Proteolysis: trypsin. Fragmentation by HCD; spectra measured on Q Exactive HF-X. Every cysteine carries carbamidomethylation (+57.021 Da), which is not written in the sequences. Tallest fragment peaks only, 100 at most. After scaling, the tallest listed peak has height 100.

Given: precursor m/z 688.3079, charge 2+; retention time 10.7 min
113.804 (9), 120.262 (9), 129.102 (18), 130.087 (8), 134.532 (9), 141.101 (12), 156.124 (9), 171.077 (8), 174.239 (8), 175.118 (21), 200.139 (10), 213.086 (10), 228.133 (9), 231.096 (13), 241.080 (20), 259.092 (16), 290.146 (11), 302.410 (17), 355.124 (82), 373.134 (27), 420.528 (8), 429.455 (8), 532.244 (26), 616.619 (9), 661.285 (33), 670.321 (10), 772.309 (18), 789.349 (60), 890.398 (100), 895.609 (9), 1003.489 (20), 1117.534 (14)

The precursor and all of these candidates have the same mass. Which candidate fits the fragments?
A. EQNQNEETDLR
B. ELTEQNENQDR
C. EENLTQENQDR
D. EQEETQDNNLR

Which one? C, EENLTQENQDR.

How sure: near certain
Ion assignments: 890.398 [y7], 355.124 [b3-H2O], 789.349 [y6], 661.285 [y5], 373.134 [b3], 532.244 [y4], 175.118 [y1], 1003.489 [y8], 241.080 [b2-H2O], 772.309 [y6-NH3], 259.092 [b2], 1117.534 [y9], 231.096 [a2], 290.146 [y2], 200.139 [int NL-CO], 228.133 [int NL]